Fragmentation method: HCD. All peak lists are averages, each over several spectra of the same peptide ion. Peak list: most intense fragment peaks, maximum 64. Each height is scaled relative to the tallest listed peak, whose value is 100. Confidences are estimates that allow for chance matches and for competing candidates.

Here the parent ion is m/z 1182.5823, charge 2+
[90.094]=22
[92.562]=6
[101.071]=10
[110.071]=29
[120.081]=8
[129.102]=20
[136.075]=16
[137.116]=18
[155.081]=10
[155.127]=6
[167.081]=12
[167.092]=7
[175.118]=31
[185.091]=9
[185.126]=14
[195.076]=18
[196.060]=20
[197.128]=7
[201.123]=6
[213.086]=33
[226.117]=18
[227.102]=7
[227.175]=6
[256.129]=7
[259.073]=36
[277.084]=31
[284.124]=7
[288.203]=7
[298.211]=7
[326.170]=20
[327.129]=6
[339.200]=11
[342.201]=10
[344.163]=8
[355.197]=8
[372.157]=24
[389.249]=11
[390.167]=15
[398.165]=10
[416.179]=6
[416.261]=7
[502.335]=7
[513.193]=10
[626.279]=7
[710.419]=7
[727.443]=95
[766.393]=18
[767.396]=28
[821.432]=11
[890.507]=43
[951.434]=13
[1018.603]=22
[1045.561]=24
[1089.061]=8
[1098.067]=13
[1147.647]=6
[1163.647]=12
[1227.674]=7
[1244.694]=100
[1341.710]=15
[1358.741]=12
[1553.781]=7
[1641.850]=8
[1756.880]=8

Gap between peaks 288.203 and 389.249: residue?
Measured gap 101.046 versus residue mass 101.048: a match to threonine (T).

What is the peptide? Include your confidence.
EM(+15.99)LLDAM(+57.02)ENPEKYPQLTIR
Confidence: probable, 85%
Close rivals: EM(+15.99)LLDAME(+57.02)NPEKYPQLTIR [unlikely, 5%]; EM(+15.99)LLD(+57.02)AMENPEKYPQLTIR [unlikely, 5%]
The doubt is over which residue is modified.

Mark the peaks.
- y1, 175.118
- y2, 288.203
- y3, 389.249
- y4, 502.335
- y6, 727.443
- y7, 890.507
- y8, 1018.603
- y9, 1147.647
- y10, 1244.694
- y11, 1358.741
- b2, 277.084
- b3, 390.167
- y6-NH3, 710.419
- y10-NH3, 1227.674
- y11-NH3, 1341.710
- b2-CH4SO, 213.086
- b2-H2O, 259.073
- b3-CH4SO, 326.170
- b3-H2O, 372.157
- int(PQ), 226.117
- int(PE), 227.102
- int(LL), 227.175
- int(PQL), 339.200
- int(LLD), 342.201
- int(PEK), 355.197
- Q immonium, 101.071
- Y immonium, 136.075

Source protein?
Formate acetyltransferase 1 (pflB, P09373), residues 714 to 732.

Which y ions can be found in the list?
y1, y2, y3, y4, y6, y7, y8, y9, y10 and y11.